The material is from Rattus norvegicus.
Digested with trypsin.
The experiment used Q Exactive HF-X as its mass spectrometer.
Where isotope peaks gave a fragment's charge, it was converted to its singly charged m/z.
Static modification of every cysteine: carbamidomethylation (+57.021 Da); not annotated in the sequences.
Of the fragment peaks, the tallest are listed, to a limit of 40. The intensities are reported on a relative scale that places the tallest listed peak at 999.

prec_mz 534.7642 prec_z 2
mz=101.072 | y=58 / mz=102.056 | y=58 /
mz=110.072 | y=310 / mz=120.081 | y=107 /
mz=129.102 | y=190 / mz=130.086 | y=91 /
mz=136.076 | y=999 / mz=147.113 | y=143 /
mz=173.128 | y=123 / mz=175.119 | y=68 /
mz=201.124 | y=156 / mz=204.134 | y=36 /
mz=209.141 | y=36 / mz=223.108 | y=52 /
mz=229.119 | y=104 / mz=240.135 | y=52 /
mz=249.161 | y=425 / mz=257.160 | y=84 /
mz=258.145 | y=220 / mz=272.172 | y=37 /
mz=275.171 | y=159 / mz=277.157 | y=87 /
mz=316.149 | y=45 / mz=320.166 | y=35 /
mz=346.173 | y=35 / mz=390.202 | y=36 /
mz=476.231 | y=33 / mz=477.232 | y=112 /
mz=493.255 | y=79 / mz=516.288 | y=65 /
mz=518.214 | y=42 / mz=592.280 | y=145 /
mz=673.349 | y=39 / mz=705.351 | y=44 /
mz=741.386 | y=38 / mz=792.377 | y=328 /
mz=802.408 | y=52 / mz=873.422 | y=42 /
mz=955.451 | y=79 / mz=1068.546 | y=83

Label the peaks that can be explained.
147.113 [y1] | 275.171 [y2] | 390.202 [y3] | 477.232 [y4] | 705.351 [y6] | 792.377 [y7] | 955.451 [y8] | 277.157 [b2] | 129.102 [y1-H2O] | 130.086 [y1-NH3] | 257.160 [y2-H2O] | 258.145 [y2-NH3] | 346.173 [b3-H2O] | 249.161 [a2] | 173.128 [internal SL-CO] | 201.124 [internal SL] | 229.119 [internal LD] | 101.072 [Imm-Q] | 136.076 [Imm-Y]

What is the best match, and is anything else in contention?
LYSLDSDQK (firm)

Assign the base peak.
Peak at m/z 136.076, assigned Imm-Y: the immonium ion of tyrosine.

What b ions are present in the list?
b2.